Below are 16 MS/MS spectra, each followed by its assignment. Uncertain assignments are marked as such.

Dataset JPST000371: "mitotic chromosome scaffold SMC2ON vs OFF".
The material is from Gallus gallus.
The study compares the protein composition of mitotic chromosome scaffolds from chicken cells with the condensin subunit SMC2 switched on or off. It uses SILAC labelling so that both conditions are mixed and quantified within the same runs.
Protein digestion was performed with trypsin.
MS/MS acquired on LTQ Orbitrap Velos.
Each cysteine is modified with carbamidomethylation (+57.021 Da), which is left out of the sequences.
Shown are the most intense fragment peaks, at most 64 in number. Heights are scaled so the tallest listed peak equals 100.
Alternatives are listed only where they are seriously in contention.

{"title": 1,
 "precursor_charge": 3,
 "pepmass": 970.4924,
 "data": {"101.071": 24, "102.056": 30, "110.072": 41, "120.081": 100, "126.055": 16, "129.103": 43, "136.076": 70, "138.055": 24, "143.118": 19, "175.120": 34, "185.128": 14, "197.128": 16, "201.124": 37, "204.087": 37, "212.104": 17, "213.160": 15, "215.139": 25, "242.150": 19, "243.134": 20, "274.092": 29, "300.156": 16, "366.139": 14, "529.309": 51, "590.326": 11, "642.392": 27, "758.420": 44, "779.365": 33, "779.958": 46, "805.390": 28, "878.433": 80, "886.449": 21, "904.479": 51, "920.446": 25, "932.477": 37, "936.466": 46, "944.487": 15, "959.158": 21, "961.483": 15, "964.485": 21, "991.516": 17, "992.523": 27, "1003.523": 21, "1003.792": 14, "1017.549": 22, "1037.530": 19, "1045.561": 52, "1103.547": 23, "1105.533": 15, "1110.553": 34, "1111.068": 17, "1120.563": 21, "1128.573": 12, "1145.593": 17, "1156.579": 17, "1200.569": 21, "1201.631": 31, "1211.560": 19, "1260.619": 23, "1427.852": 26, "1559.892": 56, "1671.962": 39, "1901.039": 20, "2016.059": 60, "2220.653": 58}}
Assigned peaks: y1 +R at 175.12; y4 +PKE at 529.31; y5 +I at 642.39; y7 +FD at 904.48; b8 at 936.47; b9 +T at 1037.53; b10 +Y at 1200.57; parent-NH3+++ at 964.49; imm(Q) at 101.07; imm(E) at 102.06; imm(F) at 120.08; imm(Y) at 136.08
Candidate peptides:
  SSEKLDYITYLSTFDQLFDIPKER at M+1 | 0.90

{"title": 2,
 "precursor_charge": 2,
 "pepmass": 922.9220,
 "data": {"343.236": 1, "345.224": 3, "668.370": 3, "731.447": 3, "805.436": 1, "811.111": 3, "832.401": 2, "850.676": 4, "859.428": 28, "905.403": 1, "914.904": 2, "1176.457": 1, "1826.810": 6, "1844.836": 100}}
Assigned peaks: y3 +PVK at 343.24; y6 +PNN at 668.37; y7 +H at 805.44; b10 at 1176.46
Candidate peptides:
  NADEQESHQHPNNPVK at M+1 | 0.60
  another sequence or form | 0.40

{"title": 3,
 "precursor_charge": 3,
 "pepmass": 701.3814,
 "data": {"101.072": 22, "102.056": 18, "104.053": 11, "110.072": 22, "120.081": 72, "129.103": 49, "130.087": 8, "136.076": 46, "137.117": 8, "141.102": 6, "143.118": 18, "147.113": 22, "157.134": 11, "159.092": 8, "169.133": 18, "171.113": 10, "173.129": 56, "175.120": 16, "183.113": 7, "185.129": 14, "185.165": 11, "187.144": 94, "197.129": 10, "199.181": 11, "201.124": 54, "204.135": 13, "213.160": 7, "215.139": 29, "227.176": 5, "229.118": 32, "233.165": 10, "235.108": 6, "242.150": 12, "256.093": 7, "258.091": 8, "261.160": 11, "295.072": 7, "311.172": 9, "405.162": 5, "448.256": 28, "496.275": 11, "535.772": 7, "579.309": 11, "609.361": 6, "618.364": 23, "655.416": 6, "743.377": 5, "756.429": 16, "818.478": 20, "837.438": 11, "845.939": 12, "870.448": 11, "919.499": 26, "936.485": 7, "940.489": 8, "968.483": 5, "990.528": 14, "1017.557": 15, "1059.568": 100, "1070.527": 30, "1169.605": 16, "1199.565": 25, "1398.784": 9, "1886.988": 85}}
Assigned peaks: y1 +K at 147.11; y4 +YSV at 496.28; y5 +I at 609.36; y6 +F at 756.43; y7 +Y at 919.50; y8 +A at 990.53; y14++ at 845.94; y16 +PV at 1886.99; b2 +TI at 215.14; y1-H2O at 129.10; y1-NH3 at 130.09; b2-H2O at 197.13; a2 at 187.14; int(PVN) at 311.17; imm(E) at 102.06; imm(F) at 120.08; imm(Y) at 136.08
Candidate peptides:
  TIPVNEKDTLAYFIYSVK at M+1 | 0.90

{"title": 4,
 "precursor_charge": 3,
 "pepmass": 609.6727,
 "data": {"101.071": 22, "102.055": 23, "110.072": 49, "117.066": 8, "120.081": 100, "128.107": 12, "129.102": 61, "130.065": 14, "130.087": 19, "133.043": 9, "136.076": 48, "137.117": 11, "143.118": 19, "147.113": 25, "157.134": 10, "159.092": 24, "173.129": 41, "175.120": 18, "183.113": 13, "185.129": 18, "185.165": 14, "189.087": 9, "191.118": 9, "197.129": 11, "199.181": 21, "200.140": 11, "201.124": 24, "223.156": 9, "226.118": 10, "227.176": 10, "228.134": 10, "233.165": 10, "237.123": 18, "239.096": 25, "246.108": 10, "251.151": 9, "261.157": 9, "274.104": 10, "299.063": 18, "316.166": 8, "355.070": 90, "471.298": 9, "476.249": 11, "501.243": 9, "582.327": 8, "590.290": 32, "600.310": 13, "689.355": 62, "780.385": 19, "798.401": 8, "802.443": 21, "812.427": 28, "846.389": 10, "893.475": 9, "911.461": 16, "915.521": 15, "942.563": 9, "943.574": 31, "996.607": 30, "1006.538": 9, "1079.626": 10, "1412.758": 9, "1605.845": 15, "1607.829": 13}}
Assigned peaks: y1 +K at 147.11; y2 +N at 261.16; y4 +SQ at 476.25; y5 +N at 590.29; y6 +V at 689.36; y7 +L at 802.44; y8 +L at 915.52; b7 at 798.40; y1-H2O at 129.10; y1-NH3 at 130.09; b7-H2O at 780.39; b8-H2O at 893.48; a1 at 102.06; a2 at 189.09; int(PQDKL) at 582.33; imm(Q) at 101.07
Candidate peptides:
  ESPQDKLILLVNSQNK at M+1 | 0.99

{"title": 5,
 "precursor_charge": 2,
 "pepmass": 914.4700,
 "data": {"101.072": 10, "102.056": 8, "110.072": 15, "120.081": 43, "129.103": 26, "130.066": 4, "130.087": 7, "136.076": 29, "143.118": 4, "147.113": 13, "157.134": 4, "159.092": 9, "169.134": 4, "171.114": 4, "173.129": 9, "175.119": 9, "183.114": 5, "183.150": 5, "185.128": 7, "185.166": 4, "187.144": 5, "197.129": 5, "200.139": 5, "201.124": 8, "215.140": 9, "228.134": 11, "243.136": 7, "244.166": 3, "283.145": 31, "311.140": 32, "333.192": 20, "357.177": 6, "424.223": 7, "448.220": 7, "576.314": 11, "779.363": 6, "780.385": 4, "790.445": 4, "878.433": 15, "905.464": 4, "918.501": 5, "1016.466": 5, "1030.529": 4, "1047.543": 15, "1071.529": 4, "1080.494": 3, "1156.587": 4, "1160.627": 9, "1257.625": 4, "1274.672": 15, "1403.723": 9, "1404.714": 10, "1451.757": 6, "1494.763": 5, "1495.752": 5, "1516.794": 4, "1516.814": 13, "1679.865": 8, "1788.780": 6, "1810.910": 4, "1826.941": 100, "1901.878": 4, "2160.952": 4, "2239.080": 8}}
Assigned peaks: y1 +K at 147.11; y2 +W at 333.19; y3 +D at 448.22; y4 +K at 576.31; y6 +TI at 790.45; y7 +Q at 918.50; y8 +E at 1047.54; y9 +L at 1160.63; y10 +N at 1274.67; y11 +E at 1403.72; y12 +L at 1516.79; y13 +Y at 1679.87; b2 +FY at 311.14; b3 +L at 424.22; b6 +ENL at 780.39; b12 at 1494.76; y1-H2O at 129.10; y1-NH3 at 130.09; y8-NH3 at 1030.53; a2 at 283.15; parent-NH3++ at 905.46; parent at 1826.94; int(TI-CO) at 187.14; int(TI-H2O) at 197.13; int(NL-CO) at 200.14; int(TI) at 215.14; int(NL) at 228.13; int(LE) at 243.14; int(LEN) at 357.18; imm(Q) at 101.07; imm(E) at 102.06; imm(F) at 120.08; imm(Y) at 136.08; imm(W) at 159.09; y11 M+1 at 1404.71
Candidate peptides:
  FYLENLEQTIKDWK at M+1 | 0.99

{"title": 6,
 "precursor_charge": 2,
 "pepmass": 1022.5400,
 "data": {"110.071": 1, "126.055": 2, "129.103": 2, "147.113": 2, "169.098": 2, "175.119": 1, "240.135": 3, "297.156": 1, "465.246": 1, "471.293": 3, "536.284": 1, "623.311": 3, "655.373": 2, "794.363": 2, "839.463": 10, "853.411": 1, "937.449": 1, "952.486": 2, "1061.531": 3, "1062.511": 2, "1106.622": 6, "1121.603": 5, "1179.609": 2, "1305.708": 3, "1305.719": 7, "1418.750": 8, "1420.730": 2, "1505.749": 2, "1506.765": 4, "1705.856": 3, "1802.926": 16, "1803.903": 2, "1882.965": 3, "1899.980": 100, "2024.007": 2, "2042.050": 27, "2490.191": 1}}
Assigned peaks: y1 +K at 147.11; y4 +PNL at 471.29; y6 +PS at 655.37; y8 +PS at 839.46; y11 +PAV at 1106.62; y18 at 1802.93; y19 +P at 1899.98; b3 +AAP at 240.14; y1-H2O at 129.10; y19-NH3 at 1882.97; parent at 2042.05; int(AP) at 169.10
Candidate peptides:
  AAPPPSNEATPAVPSPSPNLK at M+2 | 0.90

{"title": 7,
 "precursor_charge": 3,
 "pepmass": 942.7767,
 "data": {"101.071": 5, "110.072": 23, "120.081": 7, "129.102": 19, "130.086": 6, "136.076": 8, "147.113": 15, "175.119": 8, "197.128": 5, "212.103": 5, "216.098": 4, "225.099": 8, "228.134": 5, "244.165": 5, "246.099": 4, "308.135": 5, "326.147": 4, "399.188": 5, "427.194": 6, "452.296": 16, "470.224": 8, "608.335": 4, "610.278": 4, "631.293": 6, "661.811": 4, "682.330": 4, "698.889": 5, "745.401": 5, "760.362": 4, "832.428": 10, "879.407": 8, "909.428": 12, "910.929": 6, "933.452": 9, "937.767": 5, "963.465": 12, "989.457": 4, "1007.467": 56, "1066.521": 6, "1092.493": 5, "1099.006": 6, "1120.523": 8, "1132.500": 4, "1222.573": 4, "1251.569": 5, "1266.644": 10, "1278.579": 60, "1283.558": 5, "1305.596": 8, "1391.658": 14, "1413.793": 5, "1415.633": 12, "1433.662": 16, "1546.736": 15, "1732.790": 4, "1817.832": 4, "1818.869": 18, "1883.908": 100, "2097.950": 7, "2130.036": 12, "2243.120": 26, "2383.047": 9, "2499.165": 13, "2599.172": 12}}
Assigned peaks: y1 +K at 147.11; y5 at 608.34; y6 +H at 745.40; y7 +S at 832.43; y8 +M at 963.47; y9 +E at 1092.49; y11 +GE at 1278.58; y12 +I at 1391.66; y13++ +Q at 760.36; y16 +PNS at 1817.83; y16++ at 909.43; y22 at 2499.17; b2 +HS at 225.10; b3 +T at 326.15; b4++ +P at 212.10; b6 +HA at 631.29; b8 +TF at 879.41; b9 +Q at 1007.47; b12 +PNS at 1305.60; b13 +Q at 1433.66; b14 +I at 1546.74; b16 +GE at 1732.79; y1-H2O at 129.10; y1-NH3 at 130.09; b3-H2O at 308.14; b9-H2O at 989.46; b13-H2O at 1415.63; int(SQ) at 216.10; int(QPNS) at 427.19; int(PHATFQ) at 682.33; imm(Q) at 101.07; imm(H) at 110.07; imm(F) at 120.08
Candidate peptides:
  HSTPHATFQPNSQIGEEMSHNSFIK at M+2 | 0.99

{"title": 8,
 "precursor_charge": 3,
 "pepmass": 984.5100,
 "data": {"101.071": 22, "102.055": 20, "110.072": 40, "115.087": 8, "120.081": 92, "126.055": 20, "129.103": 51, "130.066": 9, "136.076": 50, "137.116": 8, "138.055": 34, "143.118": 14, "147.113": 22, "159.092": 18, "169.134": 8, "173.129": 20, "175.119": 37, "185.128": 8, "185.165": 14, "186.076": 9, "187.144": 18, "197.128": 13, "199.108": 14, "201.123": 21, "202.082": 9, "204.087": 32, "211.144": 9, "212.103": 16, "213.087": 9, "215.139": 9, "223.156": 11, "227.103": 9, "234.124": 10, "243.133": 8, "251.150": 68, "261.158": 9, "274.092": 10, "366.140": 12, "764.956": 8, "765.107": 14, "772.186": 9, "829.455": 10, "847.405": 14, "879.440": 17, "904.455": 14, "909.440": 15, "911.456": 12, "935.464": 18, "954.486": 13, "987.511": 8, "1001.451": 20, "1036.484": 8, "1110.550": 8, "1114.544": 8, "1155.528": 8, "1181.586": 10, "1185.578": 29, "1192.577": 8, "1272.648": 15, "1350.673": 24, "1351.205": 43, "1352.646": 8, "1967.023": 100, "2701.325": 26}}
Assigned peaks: y1 +R at 175.12; y7 at 1001.45; y8 +L at 1114.54; y9 +A at 1185.58; y22 at 2701.33; y22++ at 1351.21; b2 +LH at 251.15; a2 at 223.16; imm(Q) at 101.07; imm(E) at 102.06; imm(H) at 110.07; imm(F) at 120.08; imm(Y) at 136.08
Candidate peptides:
  LHPLQEHVVKEDLLN[Deamidated]ALYCEFINR | 0.25
  LHPLQ[Deamidated]EHVVKEDLLNALYCEFINR | 0.20
  LHPLQEHVVKEDLLNALYCEFINR at M+1 | 0.10
  another sequence or form | 0.45

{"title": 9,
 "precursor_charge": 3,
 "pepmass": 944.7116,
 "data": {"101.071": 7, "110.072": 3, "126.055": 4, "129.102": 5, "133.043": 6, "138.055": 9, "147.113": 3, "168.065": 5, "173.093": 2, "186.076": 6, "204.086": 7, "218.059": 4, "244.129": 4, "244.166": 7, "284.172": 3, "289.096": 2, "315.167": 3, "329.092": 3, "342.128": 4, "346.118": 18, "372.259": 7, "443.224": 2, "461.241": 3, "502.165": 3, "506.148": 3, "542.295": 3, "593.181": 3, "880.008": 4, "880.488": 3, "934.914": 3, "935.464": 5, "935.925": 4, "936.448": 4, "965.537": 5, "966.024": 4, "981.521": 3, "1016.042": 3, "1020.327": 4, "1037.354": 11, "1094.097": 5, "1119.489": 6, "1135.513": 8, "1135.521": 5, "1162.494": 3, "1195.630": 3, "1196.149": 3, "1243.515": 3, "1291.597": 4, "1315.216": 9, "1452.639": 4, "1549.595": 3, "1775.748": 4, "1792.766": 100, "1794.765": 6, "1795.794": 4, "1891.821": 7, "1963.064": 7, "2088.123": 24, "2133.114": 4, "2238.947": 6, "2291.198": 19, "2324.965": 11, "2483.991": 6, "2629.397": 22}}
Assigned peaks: y1 +K at 147.11; y2 +P at 244.17; y3 +K at 372.26; y9 at 1135.52; y15 at 1792.77; y16 +V at 1891.82; y20++ at 1162.49; y21 +C at 2483.99; b2 +CG at 218.06; b3 +Q at 346.12; b4 +C at 506.15; b5 +S at 593.18; b9 at 1037.35; y1-H2O at 129.10; y15-NH3 at 1775.75; b3-NH3 at 329.09; b9-NH3 at 1020.33; a1 at 133.04; int(DK) at 244.13; int(QC) at 289.10; int(PED) at 342.13; imm(Q) at 101.07
Candidate peptides:
  CGQCSGCQVPEDCGVCTNCLDKPK at M+3 | 0.90

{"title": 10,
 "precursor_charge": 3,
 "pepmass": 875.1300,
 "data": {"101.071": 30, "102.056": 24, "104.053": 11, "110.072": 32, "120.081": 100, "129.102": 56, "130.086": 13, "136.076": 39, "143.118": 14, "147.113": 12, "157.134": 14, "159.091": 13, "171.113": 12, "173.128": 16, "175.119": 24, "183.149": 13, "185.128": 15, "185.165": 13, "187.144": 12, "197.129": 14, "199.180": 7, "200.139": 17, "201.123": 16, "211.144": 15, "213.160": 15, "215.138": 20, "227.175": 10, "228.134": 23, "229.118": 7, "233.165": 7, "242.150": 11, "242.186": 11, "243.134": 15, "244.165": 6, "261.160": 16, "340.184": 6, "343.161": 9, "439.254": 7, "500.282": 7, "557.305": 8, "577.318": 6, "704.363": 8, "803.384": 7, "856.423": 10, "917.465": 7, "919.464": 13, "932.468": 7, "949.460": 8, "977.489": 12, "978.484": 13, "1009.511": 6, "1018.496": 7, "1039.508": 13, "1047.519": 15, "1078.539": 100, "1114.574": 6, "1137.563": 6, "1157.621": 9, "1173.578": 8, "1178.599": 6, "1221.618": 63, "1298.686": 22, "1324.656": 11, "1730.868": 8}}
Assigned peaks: y1 +K at 147.11; y5 at 577.32; y10 at 1078.54; y12 +FV at 1324.66; b12 at 1298.69; y1-H2O at 129.10; y1-NH3 at 130.09; imm(E) at 102.06; imm(M) at 104.05; imm(H) at 110.07; imm(F) at 120.08
Candidate peptides:
  HKDVGSLMFGILFVPDFAASTLEK at M+1 | 0.50
  another sequence or form | 0.50

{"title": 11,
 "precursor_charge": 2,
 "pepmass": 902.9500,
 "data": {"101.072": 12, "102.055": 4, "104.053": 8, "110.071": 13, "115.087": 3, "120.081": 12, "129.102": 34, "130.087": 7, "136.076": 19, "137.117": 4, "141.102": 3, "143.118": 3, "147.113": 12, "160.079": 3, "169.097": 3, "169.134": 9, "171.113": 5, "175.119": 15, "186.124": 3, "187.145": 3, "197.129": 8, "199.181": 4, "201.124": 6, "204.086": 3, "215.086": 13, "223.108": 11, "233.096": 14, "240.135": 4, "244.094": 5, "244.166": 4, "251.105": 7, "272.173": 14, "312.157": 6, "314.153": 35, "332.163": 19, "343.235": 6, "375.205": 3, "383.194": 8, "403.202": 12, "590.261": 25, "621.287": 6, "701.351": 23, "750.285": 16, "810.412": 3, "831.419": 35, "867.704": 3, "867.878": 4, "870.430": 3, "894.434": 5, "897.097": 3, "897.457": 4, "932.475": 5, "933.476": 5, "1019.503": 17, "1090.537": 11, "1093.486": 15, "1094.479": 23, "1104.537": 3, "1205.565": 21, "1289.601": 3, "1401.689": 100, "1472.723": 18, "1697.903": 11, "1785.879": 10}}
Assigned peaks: y1 +K at 147.11; y6 at 621.29; y8 +PL at 831.42; y9 +T at 932.48; y10 +S at 1019.50; y11 +A at 1090.54; y12 +D at 1205.57; y14 +PV at 1401.69; y14++ at 701.35; y15 +A at 1472.72; b2 +MT at 233.10; b3 +V at 332.16; b4 +A at 403.20; y1-H2O at 129.10; y1-NH3 at 130.09; b2-H2O at 215.09; b3-H2O at 314.15; a4 at 375.21; int(AP-CO) at 141.10; int(VA-CO) at 143.12; int(AP) at 169.10; int(PV-CO) at 169.13; int(VA) at 171.11; int(PV) at 197.13; int(TV) at 201.12; int(PVD) at 312.16; int(APVD) at 383.19; imm(M) at 104.05; y9 M+1 at 933.48
Candidate peptides:
  MTVAPVDASTPLSNDASK at M+1 | 0.99

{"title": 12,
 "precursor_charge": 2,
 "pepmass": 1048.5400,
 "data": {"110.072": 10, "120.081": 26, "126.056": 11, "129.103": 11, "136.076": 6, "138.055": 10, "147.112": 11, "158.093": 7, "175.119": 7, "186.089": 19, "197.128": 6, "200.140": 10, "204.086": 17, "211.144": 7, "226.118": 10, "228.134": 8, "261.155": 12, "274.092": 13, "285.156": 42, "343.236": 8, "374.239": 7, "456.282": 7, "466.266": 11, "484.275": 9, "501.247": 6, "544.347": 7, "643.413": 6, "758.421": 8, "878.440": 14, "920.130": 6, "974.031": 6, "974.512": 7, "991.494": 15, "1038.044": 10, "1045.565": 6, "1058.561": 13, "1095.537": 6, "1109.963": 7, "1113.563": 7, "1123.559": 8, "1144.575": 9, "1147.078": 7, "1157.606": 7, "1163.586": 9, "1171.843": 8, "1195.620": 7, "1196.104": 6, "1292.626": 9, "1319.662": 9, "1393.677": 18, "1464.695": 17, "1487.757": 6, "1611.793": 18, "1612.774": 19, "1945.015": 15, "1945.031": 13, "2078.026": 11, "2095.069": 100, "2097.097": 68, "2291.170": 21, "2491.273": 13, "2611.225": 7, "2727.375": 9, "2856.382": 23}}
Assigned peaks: y1 +K at 147.11; y2 +N at 261.16; y3 +L at 374.24; y5 +GL at 544.35; y6 +V at 643.41; y10 at 1163.59; y11 +E at 1292.63; y12 +T at 1393.68; y13 +A at 1464.70; y14 +F at 1611.79; y18++ at 991.49; b2 +LP at 211.14; b5 +SSV at 484.28; y1-H2O at 129.10; b5-H2O at 466.27; a5 at 456.28; imm(F) at 120.08
Candidate peptides:
  LPSSVFATEFEEDVGLLNK at M+1 | 0.99

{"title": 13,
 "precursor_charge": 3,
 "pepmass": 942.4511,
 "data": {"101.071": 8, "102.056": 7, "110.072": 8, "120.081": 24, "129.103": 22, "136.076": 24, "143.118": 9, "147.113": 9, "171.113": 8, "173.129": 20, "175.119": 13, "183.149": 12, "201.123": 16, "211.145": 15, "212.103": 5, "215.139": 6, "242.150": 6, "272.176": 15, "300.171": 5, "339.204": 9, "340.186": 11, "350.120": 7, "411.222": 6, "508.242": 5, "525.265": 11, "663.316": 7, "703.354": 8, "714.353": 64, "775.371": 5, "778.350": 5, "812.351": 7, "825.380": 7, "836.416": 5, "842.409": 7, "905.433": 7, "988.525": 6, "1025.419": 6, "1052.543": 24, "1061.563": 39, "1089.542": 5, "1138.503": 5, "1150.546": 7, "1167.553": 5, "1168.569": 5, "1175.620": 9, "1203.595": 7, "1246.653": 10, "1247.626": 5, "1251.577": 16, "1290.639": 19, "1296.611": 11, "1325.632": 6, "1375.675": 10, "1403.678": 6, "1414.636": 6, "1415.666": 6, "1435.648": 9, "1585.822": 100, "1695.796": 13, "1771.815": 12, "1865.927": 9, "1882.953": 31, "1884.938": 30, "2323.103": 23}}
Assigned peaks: y1 +R at 175.12; y7 at 714.35; y8 +Q at 842.41; y10 +PL at 1052.54; y11 +D at 1167.55; y12 +E at 1296.61; b10 at 1138.50; b11 +L at 1251.58; b12 +Y at 1414.64; b15 +IED at 1771.82; y8-NH3 at 825.38; y11-NH3 at 1150.55; int(PLQ) at 339.20; imm(Q) at 101.07; imm(E) at 102.06; imm(Y) at 136.08
Candidate peptides:
  SMLDGYRPSMLYIEDPLQPGNDVGR at M+2 | 0.90

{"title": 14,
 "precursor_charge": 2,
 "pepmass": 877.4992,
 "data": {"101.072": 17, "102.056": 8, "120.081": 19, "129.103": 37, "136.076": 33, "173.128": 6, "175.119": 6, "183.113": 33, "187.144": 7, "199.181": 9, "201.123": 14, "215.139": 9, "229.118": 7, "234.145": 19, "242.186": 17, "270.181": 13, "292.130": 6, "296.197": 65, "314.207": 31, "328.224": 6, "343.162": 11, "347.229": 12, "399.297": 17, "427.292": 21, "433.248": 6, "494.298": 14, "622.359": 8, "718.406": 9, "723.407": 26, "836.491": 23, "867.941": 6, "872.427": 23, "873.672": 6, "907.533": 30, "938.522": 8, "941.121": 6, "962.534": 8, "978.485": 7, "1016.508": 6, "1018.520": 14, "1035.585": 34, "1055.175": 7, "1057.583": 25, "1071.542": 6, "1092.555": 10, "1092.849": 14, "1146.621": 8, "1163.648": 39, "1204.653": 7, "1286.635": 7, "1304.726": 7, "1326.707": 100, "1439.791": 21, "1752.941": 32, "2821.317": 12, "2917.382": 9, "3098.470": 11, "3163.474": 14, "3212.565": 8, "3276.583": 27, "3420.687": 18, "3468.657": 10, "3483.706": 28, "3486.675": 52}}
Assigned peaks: y2 +SK at 234.15; y3 +L at 347.23; y4 +F at 494.30; y5 +Q at 622.36; y6 +T at 723.41; y7 +L at 836.49; y8 +A at 907.53; y9 +Q at 1035.59; y10 +Q at 1163.65; y11 +Y at 1326.71; y12 +I at 1439.79; b2 +VT at 201.12; b3 +L at 314.21; b4 +I at 427.29; y1-H2O at 129.10; y10-NH3 at 1146.62; b2-H2O at 183.11; b3-H2O at 296.20; a2 at 173.13; a4 at 399.30; int(TL-CO) at 187.14; int(TL) at 215.14; int(YQ) at 292.13; int(TLI) at 328.22; imm(Q) at 101.07; imm(F) at 120.08; imm(Y) at 136.08
Candidate peptides:
  VTLIYQQALTQFLSK at M+1 | 0.99

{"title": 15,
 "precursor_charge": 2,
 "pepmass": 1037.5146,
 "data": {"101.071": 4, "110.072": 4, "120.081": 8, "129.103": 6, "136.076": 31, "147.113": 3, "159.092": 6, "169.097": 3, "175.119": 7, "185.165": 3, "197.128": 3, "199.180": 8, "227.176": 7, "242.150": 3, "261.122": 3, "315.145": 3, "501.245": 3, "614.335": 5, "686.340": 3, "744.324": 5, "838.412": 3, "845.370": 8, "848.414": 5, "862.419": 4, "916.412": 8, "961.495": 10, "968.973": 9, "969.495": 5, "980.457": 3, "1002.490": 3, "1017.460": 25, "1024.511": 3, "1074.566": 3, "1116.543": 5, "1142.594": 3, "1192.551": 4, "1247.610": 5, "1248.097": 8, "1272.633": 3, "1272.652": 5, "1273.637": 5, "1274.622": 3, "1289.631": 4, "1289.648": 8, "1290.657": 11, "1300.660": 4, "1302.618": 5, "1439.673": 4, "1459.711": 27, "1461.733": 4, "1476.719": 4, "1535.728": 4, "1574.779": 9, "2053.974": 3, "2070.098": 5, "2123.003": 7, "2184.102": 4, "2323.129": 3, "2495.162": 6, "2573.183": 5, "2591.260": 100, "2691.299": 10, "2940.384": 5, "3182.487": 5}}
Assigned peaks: y1 +R at 175.12; y6 at 686.34; y10 at 1192.55; y13 +PAV at 1459.71; b4 at 501.25; b5 +L at 614.34; b2-H2O at 169.10; imm(Q) at 101.07; imm(Y) at 136.08; imm(W) at 159.09
Candidate peptides:
  VSWQLPAVEVDYPEGIDR at M+1 | 0.60
  another sequence or form | 0.40

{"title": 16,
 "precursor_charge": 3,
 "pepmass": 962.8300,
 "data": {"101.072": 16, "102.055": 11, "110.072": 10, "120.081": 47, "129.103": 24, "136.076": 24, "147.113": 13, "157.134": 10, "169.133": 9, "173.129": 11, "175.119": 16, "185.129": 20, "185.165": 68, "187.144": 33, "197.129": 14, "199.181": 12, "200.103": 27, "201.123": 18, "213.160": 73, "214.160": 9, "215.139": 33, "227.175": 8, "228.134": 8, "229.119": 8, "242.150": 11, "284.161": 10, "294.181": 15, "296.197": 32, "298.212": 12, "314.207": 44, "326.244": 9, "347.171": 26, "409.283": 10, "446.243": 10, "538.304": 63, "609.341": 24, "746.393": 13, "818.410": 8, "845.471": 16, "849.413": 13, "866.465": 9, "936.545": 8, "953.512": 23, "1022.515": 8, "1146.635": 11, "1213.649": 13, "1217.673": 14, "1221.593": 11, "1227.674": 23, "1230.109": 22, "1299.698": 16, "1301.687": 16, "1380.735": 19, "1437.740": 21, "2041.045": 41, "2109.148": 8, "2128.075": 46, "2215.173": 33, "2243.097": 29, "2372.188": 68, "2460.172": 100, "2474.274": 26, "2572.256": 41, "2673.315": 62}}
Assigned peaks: y1 +K at 147.11; y2 +F at 294.18; y4 +PF at 538.30; y5 +A at 609.34; y9 at 953.51; y11 +FI at 1213.65; y13 +HS at 1437.74; y18 at 2041.05; y19 +S at 2128.08; y20 +D at 2243.10; y22++ +SE at 1230.11; y23 +L at 2572.26; y24 +T at 2673.32; b2 +VL at 213.16; b3 +T at 314.21; y1-H2O at 129.10; y22-NH3++ at 1221.59; b3-H2O at 296.20; b4-H2O at 409.28; a2 at 185.17; int(LS-CO) at 173.13; int(LT-CO) at 187.14; int(LT-H2O) at 197.13; int(LS) at 201.12; int(LT) at 215.14; int(AVA) at 242.15; imm(E) at 102.06; imm(H) at 110.07; imm(F) at 120.08; imm(Y) at 136.08
Candidate peptides:
  VLTLSEDSPYETLHSFISSAVAPFFK at M+1 | 0.99